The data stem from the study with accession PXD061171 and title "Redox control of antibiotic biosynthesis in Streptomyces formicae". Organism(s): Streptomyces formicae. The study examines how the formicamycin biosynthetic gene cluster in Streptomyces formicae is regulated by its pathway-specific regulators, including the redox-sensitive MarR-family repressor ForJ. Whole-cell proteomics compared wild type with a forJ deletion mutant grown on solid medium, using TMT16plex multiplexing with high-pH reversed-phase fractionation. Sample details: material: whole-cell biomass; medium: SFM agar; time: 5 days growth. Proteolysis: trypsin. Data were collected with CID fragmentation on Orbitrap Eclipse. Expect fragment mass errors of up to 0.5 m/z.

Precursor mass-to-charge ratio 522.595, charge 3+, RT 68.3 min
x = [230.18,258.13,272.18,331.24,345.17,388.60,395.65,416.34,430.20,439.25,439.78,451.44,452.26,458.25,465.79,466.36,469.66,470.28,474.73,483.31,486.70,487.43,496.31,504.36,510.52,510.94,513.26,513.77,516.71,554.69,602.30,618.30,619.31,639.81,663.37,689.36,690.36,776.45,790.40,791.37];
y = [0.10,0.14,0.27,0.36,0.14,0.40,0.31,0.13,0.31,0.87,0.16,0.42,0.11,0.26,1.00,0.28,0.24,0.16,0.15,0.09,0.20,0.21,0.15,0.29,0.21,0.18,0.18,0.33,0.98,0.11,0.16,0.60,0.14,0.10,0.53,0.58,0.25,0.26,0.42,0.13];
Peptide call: (tmtpro)-DAGDLTAC(cam)WPR
Chance of being right: 0.99
Mods: a TMTpro tag on the N-terminus and carbamidomethylation on C8
Elemental formula: C61[13C]7H105N17[15N]2O21S
Calculated mass: 1564.7629 Da
Intensity explained: 61%
Bond coverage: 6 of 10
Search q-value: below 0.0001
Species: Streptomyces formicae
Neutral mass: 1564.763 Da
Residues the ladder does not order: D1-D4, P10-R11
Marked peaks:
272.18 y2
458.25 y3
618.30 y4
689.36 y5
345.17 y5++
790.40 y6
395.65 y6++
663.37 b4
776.45 b5
388.60 b5++
439.25 b6++
474.73 b7++
465.79 b7-H2O++
516.71 precursor-H2O+++
619.31 y4 isotope
690.36 y5 isotope
791.37 y6 isotope